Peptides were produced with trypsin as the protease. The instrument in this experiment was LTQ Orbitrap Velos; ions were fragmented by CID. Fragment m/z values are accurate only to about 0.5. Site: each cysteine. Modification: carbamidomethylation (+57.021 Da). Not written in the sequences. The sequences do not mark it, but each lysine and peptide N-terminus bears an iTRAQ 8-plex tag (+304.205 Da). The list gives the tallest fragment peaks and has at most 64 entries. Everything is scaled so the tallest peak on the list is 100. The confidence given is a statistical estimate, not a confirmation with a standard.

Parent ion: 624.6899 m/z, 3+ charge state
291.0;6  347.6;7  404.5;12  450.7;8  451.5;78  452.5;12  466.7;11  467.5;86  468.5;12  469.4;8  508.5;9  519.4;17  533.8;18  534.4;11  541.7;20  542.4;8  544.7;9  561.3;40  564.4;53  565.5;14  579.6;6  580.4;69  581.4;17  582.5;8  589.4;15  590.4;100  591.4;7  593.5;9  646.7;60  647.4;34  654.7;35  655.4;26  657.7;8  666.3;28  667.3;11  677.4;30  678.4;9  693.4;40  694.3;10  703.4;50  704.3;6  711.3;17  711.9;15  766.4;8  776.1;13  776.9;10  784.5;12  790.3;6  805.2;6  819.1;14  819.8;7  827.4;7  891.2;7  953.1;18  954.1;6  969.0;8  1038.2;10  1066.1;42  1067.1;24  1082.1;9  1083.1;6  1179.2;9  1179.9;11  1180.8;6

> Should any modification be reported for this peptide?
Yes. Modification(s): oxidation on M1.

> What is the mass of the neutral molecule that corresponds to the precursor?
By the relation M = (m/z − 1.00728) × 3, M is 1871.048 Da.

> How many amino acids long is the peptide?
It has 11 residues.

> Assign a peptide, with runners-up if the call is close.
M(+15.99)EGESIDLIIK (0.98)

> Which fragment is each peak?
y(1) = 451.5, y(1) iso1 = 452.5, b(7)^2+ = 541.7, y(2) = 564.4, y(2) iso1 = 565.5, b(8)-H2O^2+ = 589.4, y(9)^2+ = 646.7, b(9)^2+ = 654.7, y(3) = 677.4, y(3) iso1 = 678.4, y(10)^2+ or b(10)^2+ = 711.3

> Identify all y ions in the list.
y1, y2, y3 and y9.